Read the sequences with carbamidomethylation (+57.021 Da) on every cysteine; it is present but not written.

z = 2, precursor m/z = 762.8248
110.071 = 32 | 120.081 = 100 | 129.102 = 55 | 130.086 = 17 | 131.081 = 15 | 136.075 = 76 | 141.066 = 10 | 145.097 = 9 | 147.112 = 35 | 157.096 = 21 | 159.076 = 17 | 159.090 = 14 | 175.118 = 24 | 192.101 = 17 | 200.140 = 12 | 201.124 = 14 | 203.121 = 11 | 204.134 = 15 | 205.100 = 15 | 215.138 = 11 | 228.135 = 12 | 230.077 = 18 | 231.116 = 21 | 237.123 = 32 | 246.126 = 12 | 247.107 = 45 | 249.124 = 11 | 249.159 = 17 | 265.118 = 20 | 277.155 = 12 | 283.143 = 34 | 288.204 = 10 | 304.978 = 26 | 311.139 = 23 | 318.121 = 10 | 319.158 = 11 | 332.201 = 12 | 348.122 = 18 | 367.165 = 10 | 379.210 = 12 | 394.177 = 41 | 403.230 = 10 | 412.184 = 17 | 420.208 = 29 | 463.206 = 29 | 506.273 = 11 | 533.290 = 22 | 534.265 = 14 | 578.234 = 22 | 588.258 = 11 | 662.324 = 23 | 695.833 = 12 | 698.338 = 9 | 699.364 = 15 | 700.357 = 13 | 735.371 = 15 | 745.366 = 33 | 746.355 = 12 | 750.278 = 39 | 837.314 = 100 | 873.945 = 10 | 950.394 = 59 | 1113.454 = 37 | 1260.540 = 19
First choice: YTFYLSGDDQCR - 99%
Modified residues: only the fixed ones
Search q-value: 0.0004
Observed mass: 1523.635 Da
Order not fixed by the main ion series: Y1-T2, G7-D8, Q10-C11
Interpreted peaks: [(175.118, "y1+ +R"), (463.206, "y3+ +QC"), (578.234, "y4+ +D"), (750.278, "y6+ +GD"), (837.314, "y7+ +S"), (950.394, "y8+ +L"), (1113.454, "y9+ +Y"), (1260.540, "y10+ +F"), (265.118, "b2+ +YT"), (412.184, "b3+ +F"), (318.121, "y2-NH3+"), (247.107, "b2-H2O+"), (394.177, "b3-H2O+"), (237.123, "a2+"), (201.124, "int(LS)"), (249.124, "int(TF)"), (249.159, "int(YL-CO)"), (277.155, "int(YL)"), (283.143, "int(FY-CO)"), (311.139, "int(FY)"), (120.081, "immonium F"), (136.075, "immonium Y")]

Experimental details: Peptides were generated by digestion with trypsin. MS instrument: Q Exactive HF-X | fragmentation: HCD.